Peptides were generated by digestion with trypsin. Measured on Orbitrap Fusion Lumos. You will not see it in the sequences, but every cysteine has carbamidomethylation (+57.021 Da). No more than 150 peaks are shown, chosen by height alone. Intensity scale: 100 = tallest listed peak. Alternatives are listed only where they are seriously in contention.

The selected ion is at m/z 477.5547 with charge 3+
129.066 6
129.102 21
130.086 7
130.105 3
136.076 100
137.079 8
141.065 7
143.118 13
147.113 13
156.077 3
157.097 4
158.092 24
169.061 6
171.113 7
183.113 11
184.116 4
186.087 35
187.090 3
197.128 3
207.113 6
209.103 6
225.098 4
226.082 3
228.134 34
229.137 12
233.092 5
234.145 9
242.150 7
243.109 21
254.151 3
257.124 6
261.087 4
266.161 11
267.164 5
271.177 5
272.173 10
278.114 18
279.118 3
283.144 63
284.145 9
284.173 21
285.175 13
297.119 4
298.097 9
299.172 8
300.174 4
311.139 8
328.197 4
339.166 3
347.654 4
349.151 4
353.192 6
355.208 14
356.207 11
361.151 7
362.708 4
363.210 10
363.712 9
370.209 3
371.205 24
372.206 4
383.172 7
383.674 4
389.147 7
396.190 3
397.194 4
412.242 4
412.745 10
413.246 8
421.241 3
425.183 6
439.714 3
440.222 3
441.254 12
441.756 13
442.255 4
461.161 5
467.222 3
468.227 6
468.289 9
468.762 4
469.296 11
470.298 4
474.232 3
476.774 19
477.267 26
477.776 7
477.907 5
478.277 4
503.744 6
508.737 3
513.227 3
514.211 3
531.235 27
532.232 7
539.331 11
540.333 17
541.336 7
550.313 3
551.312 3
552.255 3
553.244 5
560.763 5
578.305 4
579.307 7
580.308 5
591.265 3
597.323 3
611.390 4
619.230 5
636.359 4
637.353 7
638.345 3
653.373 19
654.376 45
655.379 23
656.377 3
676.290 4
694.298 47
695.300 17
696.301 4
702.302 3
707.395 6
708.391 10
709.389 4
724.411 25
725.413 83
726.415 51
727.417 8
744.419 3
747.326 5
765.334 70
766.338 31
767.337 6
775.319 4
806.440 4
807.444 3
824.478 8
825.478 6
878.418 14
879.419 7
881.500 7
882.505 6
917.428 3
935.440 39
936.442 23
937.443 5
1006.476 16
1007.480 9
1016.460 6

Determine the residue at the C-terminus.
K = lysine.

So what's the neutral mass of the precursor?
1429.642 Da, i.e. (m/z − 1.00728) × 3.

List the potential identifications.
FYNAGLAYCHSK, firm, 99%

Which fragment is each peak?
129.102 -> y1-H2O, 130.086 -> y1-NH3, 130.105 -> y1-H2O M+1, 136.076 -> imm. Y, 137.079 -> imm. Y M+1, 147.113 -> y1, 234.145 -> y2, 242.150 -> int(AGL), 243.109 -> int(NAG), 283.144 -> a2, 284.145 -> a2 M+1, 311.139 -> b2, 347.654 -> y5 2+, 349.151 -> int(YNA), 353.192 -> y3-H2O, 371.205 -> y3, 372.206 -> y3 M+1, 383.172 -> y6 2+, 383.674 -> y6 2+ M+1, 425.183 -> b3, 439.714 -> y7 2+, 461.161 -> int(YCH), 468.227 -> y8 2+, 503.744 -> y9 2+, 513.227 -> y4-H2O, 514.211 -> y4-NH3, 531.235 -> y4, 552.255 -> y10-NH3 2+, 553.244 -> b5, 560.763 -> y10 2+, 676.290 -> y5-H2O, 694.298 -> y5, 695.300 -> y5 M+1, 696.301 -> y5 M+2, 747.326 -> y6-H2O, 765.334 -> y6, 766.338 -> y6 M+1, 767.337 -> y6 M+2, 878.418 -> y7, 879.419 -> y7 M+1, 917.428 -> y8-H2O, 935.440 -> y8, 936.442 -> y8 M+1, 937.443 -> y8 M+2, 1006.476 -> y9, 1007.480 -> y9 M+1

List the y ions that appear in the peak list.
y1, y2, y3, y4, y5, y6, y7, y8, y9 and y10.